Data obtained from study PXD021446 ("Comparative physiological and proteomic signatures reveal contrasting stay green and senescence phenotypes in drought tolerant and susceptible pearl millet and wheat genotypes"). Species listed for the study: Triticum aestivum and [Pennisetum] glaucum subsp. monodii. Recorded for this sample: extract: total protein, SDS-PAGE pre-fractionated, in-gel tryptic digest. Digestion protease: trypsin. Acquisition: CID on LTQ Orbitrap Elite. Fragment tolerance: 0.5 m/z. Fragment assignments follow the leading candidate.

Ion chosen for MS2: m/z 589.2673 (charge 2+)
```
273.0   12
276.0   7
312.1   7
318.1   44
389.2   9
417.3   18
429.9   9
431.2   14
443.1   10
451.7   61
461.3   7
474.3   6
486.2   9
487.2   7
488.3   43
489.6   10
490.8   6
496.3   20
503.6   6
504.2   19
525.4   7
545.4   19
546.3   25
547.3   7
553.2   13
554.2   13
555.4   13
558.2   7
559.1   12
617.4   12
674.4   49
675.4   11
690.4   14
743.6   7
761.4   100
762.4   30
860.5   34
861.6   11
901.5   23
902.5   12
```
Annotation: 488.3 y6, 617.4 y7, 674.4 y8, 761.4 y9, 860.5 y10, 496.3 y11^2, 318.1 b3, 417.3 b4, 504.2 b5, 690.4 b7, 486.2 b5-H2O, 389.2 a4, 675.4 y8 M+1, 762.4 y9 M+1, 861.6 y10 M+1
Proposed peptides:
#1 DAMVSGEGGGAAR	very high, 99%
Molecular formula: C45H76N16O19S
Error: +0.6 ppm
Matched intensity: 57%
Backbone bonds with an ion: 6 of 12
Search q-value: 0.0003
Observed mass: 1176.520 Da
Order not fixed by the main ion series: D1-A2, G8-R13